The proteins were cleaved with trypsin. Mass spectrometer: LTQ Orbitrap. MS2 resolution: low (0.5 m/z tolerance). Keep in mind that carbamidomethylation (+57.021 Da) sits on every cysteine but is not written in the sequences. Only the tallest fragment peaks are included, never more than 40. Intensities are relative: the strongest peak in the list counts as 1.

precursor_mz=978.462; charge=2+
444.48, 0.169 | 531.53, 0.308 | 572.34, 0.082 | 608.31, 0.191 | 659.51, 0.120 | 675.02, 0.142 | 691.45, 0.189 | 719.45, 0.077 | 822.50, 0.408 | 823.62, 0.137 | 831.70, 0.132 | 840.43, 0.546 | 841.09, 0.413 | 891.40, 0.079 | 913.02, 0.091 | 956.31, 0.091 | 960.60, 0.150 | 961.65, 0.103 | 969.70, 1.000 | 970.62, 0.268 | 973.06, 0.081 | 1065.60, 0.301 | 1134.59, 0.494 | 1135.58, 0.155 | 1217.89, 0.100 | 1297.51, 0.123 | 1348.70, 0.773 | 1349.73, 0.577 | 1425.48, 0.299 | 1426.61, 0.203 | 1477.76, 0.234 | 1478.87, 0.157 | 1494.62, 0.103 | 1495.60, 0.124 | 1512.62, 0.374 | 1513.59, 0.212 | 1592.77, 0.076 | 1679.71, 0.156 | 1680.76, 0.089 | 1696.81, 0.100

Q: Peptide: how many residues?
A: 16 amino acid residues.

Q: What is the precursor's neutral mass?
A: Mass (neutral) 1954.909 Da, computed as (m/z − 1.00728) × 2.

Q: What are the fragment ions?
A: y4 = 444.48 | y5 +S = 531.53 | y6 +Q = 659.51 | y7 +Y = 822.50 | y9 +GW = 1065.60 | y11 +PW = 1348.70 | y11++ = 675.02 | y12 +E = 1477.76 | y14++ +SD = 840.43 | b5 = 608.31 | b7 +PW = 891.40 | b9 +GW = 1134.59 | b10 +Y = 1297.51 | b12 +QS = 1512.62 | b14 +PS = 1696.81 | b15++ +K = 913.02 | b12-H2O = 1494.62 | b12-NH3 = 1495.60 | b14-NH3 or y14 = 1679.71 | parent-H2O++ = 969.70 | y7 isotope = 823.62 | b9 isotope = 1135.58 | y11 isotope = 1349.73 | y12 isotope = 1478.87 | b12 isotope = 1513.59

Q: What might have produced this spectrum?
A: YISDEPWGWYQSPSKL (prob. 99%)

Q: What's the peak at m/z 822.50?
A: m/z 822.50, ion y7, the last 7 residues (YQSPSKL), charge 1+.